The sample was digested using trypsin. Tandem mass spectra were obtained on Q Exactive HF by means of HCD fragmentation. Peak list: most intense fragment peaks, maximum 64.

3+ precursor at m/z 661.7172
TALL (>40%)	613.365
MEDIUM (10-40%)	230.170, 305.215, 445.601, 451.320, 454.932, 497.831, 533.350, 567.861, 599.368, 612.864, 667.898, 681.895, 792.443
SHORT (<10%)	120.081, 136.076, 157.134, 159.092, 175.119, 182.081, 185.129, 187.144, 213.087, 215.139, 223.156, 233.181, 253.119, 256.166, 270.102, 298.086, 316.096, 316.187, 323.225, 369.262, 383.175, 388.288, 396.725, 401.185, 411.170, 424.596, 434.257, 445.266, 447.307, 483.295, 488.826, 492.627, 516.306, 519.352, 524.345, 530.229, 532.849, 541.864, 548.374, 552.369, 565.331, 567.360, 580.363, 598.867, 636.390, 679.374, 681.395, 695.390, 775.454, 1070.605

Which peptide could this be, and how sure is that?
(tmtpro)-K(tmtpro)GVTAC(cam)HIALAAY 0.99

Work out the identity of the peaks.
613.37 = b6++, 533.35 = b5++, 681.90 = b7++, 497.83 = b4++, 305.22 = whole tag, 447.31 = b3++, 182.08 = y1, 488.83 = b4-H2O++, 136.08 = Imm-Y, 256.17 = int. ALA, 524.35 = b5-H2O++, 253.12 = y2, 369.26 = b1++

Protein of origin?
Thiosulfate sulfurtransferase (Tst, P24329), residues 250 to 262.

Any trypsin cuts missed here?
Missed cleavage count: 1; located after K1.

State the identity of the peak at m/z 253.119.
The peak at m/z 253.119 is assigned to y2, which represents the last 2 residues (AY), charge 1+.

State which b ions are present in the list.
b1, b3, b4, b5, b6 and b7.